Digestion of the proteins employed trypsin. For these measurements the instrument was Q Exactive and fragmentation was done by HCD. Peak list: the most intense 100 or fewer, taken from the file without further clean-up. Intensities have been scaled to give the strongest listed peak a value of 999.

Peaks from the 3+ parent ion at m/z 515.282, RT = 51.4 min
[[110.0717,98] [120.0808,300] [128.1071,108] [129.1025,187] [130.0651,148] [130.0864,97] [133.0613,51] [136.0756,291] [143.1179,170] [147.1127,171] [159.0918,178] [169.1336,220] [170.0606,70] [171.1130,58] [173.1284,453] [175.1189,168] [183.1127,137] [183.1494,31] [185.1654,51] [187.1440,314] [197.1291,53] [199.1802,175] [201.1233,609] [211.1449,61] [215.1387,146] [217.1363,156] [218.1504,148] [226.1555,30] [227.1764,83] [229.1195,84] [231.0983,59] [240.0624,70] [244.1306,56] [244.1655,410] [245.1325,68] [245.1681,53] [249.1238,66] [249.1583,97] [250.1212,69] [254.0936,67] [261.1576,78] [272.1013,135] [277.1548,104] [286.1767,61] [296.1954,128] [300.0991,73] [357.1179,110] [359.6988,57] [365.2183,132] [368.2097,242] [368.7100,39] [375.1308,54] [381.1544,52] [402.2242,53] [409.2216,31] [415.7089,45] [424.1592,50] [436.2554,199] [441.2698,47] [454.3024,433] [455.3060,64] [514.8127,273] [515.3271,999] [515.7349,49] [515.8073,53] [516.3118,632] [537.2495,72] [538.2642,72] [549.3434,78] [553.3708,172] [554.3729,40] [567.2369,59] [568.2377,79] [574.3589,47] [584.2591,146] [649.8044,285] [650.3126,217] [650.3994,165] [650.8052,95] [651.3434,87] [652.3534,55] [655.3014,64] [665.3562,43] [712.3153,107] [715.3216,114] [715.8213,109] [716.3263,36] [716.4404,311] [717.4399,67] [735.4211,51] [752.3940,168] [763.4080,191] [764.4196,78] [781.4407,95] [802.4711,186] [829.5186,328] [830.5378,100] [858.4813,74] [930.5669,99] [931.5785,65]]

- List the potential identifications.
  ILGHDNIMTIAFAK (99%)

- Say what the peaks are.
  y_1: 147.11
y_2: 218.15
y_3: 365.22
y_3^2+: 183.11
y_4: 436.26
y_5: 549.34
y_7: 781.44
b_2: 227.18
b_7: 763.41
y_1-H2O: 129.10
y_1-NH3: 130.09
y_2-NH3: 201.12
a_2: 199.18
int(TIA): 286.18
int(GHDN): 424.16
immonium H: 110.07
immonium F: 120.08
Probably co-isolated: VTLYVPLPK, 2+, precursor 515.32. Ions: y_2 244.17, y_4 454.30, y_5 553.37, y_7 829.52, y_8 930.57